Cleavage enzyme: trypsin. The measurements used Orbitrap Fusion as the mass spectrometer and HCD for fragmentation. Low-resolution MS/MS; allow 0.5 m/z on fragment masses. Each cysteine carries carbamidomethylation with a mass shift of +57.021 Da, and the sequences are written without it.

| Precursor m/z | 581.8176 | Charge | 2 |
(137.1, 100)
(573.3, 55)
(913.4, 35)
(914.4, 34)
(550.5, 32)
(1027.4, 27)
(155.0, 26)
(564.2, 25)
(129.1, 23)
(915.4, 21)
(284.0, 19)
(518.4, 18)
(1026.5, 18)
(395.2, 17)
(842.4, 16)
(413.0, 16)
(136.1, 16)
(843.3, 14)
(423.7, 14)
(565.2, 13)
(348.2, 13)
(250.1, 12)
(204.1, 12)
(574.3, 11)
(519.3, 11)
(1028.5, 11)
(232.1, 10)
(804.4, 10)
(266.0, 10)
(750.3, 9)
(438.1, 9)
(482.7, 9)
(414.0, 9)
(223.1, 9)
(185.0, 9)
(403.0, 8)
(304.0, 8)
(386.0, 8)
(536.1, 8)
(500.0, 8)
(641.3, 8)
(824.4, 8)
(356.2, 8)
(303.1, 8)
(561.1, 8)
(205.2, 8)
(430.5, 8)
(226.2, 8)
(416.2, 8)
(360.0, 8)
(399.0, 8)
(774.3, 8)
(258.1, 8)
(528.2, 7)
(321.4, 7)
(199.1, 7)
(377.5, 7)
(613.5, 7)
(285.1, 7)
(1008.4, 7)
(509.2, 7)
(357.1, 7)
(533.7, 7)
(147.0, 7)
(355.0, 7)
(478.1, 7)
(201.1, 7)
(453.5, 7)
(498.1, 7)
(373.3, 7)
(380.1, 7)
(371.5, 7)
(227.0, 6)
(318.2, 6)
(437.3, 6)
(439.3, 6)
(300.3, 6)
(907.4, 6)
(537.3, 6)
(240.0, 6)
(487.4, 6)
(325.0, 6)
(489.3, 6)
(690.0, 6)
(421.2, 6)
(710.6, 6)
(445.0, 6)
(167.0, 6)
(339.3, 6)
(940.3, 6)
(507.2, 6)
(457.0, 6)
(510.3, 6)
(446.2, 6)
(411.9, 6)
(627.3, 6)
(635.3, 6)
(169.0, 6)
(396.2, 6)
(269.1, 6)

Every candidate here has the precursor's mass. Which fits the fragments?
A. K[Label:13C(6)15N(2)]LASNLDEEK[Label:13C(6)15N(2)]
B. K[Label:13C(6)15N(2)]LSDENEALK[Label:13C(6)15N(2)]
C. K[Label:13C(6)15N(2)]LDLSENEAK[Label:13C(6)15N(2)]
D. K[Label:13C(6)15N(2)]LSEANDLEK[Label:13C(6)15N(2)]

Option A: K[Label:13C(6)15N(2)]LASNLDEEK[Label:13C(6)15N(2)]. The counts of b and y ions that match are 16 for A, 12 for B, 10 for C and 10 for D.

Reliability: 99%
Fragment ions: y1 +K[Label:13C(6)15N(2)] = 155.0, y2 +E = 284.0, y3 +E = 413.0, y4 +D = 528.2, y5 +L = 641.3, y7 +SN = 842.4, y8 +A = 913.4, y9 +L = 1026.5, b2 +K[Label:13C(6)15N(2)]L = 250.1, b6 = 635.3, b7 +D = 750.3, y1-H2O = 137.1, y2-H2O = 266.0, y3-H2O = 395.2, b2-H2O = 232.1, b3-H2O = 303.1, b3-NH3 = 304.0, a4 = 380.1